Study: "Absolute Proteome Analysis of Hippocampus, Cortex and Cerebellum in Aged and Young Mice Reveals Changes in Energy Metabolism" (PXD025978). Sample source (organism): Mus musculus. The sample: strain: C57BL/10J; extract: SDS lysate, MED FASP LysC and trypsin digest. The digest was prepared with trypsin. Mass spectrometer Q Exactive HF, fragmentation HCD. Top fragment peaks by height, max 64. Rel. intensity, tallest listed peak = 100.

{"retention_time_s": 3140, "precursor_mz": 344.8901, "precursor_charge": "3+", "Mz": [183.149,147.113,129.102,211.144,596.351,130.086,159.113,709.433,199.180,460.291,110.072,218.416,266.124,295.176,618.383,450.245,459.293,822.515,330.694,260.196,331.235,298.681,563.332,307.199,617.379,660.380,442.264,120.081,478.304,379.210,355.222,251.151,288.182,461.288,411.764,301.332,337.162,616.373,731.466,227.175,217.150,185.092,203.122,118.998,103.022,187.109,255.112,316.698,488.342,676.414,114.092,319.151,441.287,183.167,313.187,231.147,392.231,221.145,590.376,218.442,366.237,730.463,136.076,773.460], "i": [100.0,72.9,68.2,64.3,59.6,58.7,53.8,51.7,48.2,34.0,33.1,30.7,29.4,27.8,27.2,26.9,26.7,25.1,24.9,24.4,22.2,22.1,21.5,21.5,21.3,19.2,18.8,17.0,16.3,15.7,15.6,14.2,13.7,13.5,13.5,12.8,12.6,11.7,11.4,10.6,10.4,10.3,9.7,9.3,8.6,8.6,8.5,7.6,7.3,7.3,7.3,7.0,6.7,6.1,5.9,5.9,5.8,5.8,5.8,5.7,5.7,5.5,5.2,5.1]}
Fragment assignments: 110.072 imm H | 129.102 y1-H2O | 130.086 y1-NH3 | 147.113 y1 | 183.149 a2 | 199.180 internal-LI-CO | 211.144 b2 | 227.175 internal-LI | 251.151 internal-IH | 260.196 y2 | 266.124 internal-HQ | 298.681 y5^2 | 313.187 internal-QAL | 331.235 y3 | 337.162 internal-HQA | 355.222 y6^2 | 379.210 internal-IHQ | 411.764 y7^2 | 442.264 y4-NH3 | 450.245 internal-IHQA | 459.293 y4 | 460.291 y8^2 | 461.288 internal-PLIH | 596.351 y5 | 660.380 internal-PLIHQA | 709.433 y6 | 773.460 b7 | 822.515 y7
Best match: IPLIHQALK (0.99)
Error: -0.7 ppm; Bonds covered: 8 of 8; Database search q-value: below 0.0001; Protein match: Lysosomal acid glucosylceramidase (Gba1, P17439); Protein positions: 177-185; Organism: Mus musculus; Measured neutral mass: 1031.648 Da